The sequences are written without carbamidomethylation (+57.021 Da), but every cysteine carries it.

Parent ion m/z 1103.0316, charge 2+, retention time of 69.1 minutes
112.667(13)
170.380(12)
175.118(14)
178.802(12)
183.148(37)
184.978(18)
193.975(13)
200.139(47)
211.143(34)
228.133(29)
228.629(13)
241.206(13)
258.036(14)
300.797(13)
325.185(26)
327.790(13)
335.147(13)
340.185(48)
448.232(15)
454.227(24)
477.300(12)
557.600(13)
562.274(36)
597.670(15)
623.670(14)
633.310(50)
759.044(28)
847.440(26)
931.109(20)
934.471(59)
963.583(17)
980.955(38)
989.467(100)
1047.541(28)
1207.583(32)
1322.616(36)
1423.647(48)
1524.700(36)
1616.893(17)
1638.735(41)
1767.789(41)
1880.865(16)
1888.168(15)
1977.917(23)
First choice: NLPIENTTDCLSTLANLCR
ID confidence: firm, 99%
Modifications: only the fixed ones; Elemental formula: C90H153N27O33S2; Calculated mass: 2204.0566 Da; Observed mass: 2204.049 Da
Identified fragments: 175.118 (y1); 183.148 (int LP-CO); 200.139 (a2); 211.143 (int LP); 228.133 (b2); 325.185 (b3); 335.147 (y2); 340.185 (int PIE); 448.232 (y3); 454.227 (int PIEN); 562.274 (y4); 633.310 (y5); 847.440 (y7); 934.471 (y8); 980.955 (y17-NH3++); 989.467 (y17++); 1207.583 (y10); 1322.616 (y11); 1423.647 (y12); 1524.700 (y13); 1638.735 (y14); 1767.789 (y15); 1880.865 (y16); 1977.917 (y17)

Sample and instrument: The material is from Actinia fragacea. Sample details: extract: SDT buffer protein extract, trypsin digest. The protease used was trypsin. For these measurements the instrument was Q Exactive HF.